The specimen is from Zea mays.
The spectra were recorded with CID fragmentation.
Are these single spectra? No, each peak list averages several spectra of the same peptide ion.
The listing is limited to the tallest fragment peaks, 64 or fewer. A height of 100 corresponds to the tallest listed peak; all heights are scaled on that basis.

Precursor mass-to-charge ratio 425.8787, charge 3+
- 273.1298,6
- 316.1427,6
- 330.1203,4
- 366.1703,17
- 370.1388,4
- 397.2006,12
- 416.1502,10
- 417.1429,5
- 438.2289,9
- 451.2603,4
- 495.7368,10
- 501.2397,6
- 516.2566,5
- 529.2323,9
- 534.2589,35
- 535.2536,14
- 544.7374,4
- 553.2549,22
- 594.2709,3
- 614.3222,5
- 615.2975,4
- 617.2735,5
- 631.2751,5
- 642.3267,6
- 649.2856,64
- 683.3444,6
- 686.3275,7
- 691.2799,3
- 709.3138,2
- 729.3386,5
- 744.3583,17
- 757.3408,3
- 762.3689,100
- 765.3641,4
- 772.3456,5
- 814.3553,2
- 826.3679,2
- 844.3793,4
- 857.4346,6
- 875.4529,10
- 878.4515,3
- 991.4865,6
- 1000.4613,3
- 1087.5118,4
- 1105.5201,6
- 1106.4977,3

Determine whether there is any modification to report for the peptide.
None to report.

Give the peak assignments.
- y3+ +YSK, 397.20
- y4+ +H, 534.26
- y5+ +D, 649.29
- y6+ +L, 762.37
- y7+ +I, 875.45
- y7++, 438.23
- y8++ +D, 495.74
- y9++ +D, 553.25
- y4-H2O+, 516.26
- y5-H2O+, 631.28
- y5-H2O++, 316.14
- y6-H2O+, 744.36
- y7-H2O+, 857.43
- y9-NH3++, 544.74
- y10-NH3++, 594.27
- internal VDD, 330.12
- internal LDH, 366.17
- internal DHY, 416.15
- internal LDHY, 529.23
- y4+ isotope, 535.25

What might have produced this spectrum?
1. AVDDILDHYSK	99%

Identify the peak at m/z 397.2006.
m/z 397.2006 corresponds to y3+, i.e. the last 3 residues (YSK), charge 1+.

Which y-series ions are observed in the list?
y3, y4, y5, y6, y7, y8 and y9.

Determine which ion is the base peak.
m/z 762.3689 is labelled y6+, which refers to the last 6 residues (LDHYSK), charge 1+.